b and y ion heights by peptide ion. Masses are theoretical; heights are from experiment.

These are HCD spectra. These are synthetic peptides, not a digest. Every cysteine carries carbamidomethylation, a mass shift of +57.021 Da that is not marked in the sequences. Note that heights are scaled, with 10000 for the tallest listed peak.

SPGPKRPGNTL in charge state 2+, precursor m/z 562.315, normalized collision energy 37
132.102;358 (y1),
185.092;2566 (b2),
233.150;701 (y2),
242.114;1009 (b3),
347.193;106 (y3),
441.761;3132 (y8(2+)),
446.243;543 (b9(2+)),
470.272;4768 (y9(2+)),
496.767;911 (b10(2+)),
501.267;1937 (y5),
518.799;8379 (y10(2+)),
623.362;601 (b6),
657.368;1487 (y6),
777.437;121 (b8),
785.463;1359 (y7),
882.516;6230 (y8),
891.480;437 (b9),
939.537;10000 (y9),
1036.590;427 (y10)

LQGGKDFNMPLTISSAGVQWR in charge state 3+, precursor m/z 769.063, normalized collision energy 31
175.119;2488 (y1),
242.150;2249 (b2),
361.198;456 (y2),
489.257;1600 (y3),
588.325;1312 (y4),
645.347;5098 (y5),
651.829;450 (b12(2+)),
716.384;2673 (y6),
803.416;4404 (y7),
890.448;10000 (y8),
991.467;3938 (b9),
1003.532;3057 (y9),
1104.580;3164 (y10),
1217.664;651 (y11),
1314.716;710 (y12)

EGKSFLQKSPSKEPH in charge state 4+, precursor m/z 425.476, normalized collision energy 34
127.068;19 (y2(2+)),
156.077;7759 (y1),
187.071;58 (b2),
253.130;10000 (y2),
255.637;210 (y4(2+)),
261.133;41 (y7(3+)),
303.831;46 (y8(3+)),
315.166;106 (b3),
347.680;1969 (y6(2+)),
382.172;965 (y3),
391.196;1210 (y7(2+)),
402.198;200 (b4),
433.235;136 (y11(3+)),
455.243;920 (y8(2+)),
462.245;126 (y12(3+)),
503.272;2024 (b9(2+)),
510.267;2009 (y4),
519.272;330 (y9(2+)),
523.951;48 (y14(3+)),
549.267;524 (b5),
575.814;277 (y10(2+)),
597.299;905 (y5),
649.349;85 (y11(2+)),
662.351;191 (b6),
692.865;121 (y12(2+)),
694.352;1809 (y6),
772.409;235 (b14(2+)),
781.384;1065 (y7),
785.423;68 (y14(2+)),
790.409;68 (b7),
909.479;205 (y8)

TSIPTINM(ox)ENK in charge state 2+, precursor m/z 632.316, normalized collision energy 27
147.113;100 (y1),
189.087;1096 (b2),
261.156;169 (y2),
302.171;299 (b3),
390.198;69 (y3),
399.224;38 (b4),
433.208;22 (y7(2+)),
481.734;10000 (y8(2+)),
500.271;42 (b5),
537.234;104 (y4),
538.276;1372 (y9(2+)),
651.277;597 (y5),
764.361;536 (y6),
865.408;638 (y7),
962.461;9092 (y8),
1075.545;233 (y9)

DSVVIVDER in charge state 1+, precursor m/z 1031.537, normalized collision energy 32
175.119;2661 (y1),
302.135;2520 (b3),
304.162;10000 (y2),
401.203;3198 (b4),
419.188;522 (y3),
514.287;1282 (b5),
518.257;407 (y4),
613.356;234 (b6),
631.341;451 (y5),
728.383;222 (b7),
916.510;4204 (y8)

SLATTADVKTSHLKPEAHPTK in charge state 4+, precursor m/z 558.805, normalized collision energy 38
147.113;2947 (y1),
201.123;8491 (b2),
248.160;1891 (y2),
272.160;903 (b3),
345.213;8755 (y3),
390.206;728 (y7(2+)),
482.272;668 (y4),
553.309;1558 (y5),
620.671;1171 (y17(3+)),
654.353;707 (y18(3+)),
673.365;2046 (y12(2+)),
737.412;1328 (y13(2+)),
779.405;10000 (y7),
786.946;1594 (y14(2+)),
844.460;2230 (y15(2+)),
879.979;1840 (y16(2+)),
907.500;2113 (y8),
930.502;986 (y17(2+)),
1020.584;1203 (y9),
1157.643;872 (y10),
1345.722;558 (y12)

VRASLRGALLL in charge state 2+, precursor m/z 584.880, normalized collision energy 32
132.102;3284 (y1),
245.186;5933 (y2),
256.177;3142 (b2),
327.214;651 (b3),
342.219;4412 (b6(2+)),
358.270;235 (y3),
370.730;848 (b7(2+)),
406.248;999 (b8(2+)),
414.246;399 (b4),
462.791;3687 (b9(2+)),
519.333;9355 (b10(2+)),
527.330;1219 (b5),
535.346;1920 (y10(2+)),
642.430;828 (y6),
683.431;477 (b6),
755.514;687 (y7),
842.546;1890 (y8),
913.583;10000 (y9)

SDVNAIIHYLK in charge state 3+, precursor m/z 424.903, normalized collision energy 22
147.113;1633 (y1),
203.066;5005 (b2),
260.197;772 (y2),
393.747;1015 (y6(2+)),
423.260;877 (y3),
429.266;1873 (y7(2+)),
486.287;5845 (y8(2+)),
535.821;10000 (y9(2+)),
560.319;1757 (y4),
593.335;3635 (y10(2+)),
673.403;3833 (y5),
786.487;1604 (y6),
857.524;1997 (y7),
971.567;1094 (y8)

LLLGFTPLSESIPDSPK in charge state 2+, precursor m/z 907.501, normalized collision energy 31
147.113;656 (y1),
227.175;3887 (b2),
244.166;867 (y2),
331.198;1064 (y3),
340.259;385 (b3),
397.281;720 (b4),
446.225;385 (y4),
543.277;7295 (y5),
585.306;1708 (y11(2+)),
635.830;926 (y12(2+)),
743.393;1162 (y7),
794.417;459 (y15(2+)),
872.436;739 (y8),
959.468;1520 (y9),
1072.552;626 (y10),
1169.605;10000 (y11),
1270.652;2467 (y12),
1417.721;703 (y13),
1474.742;2239 (y14),
1587.826;720 (y15)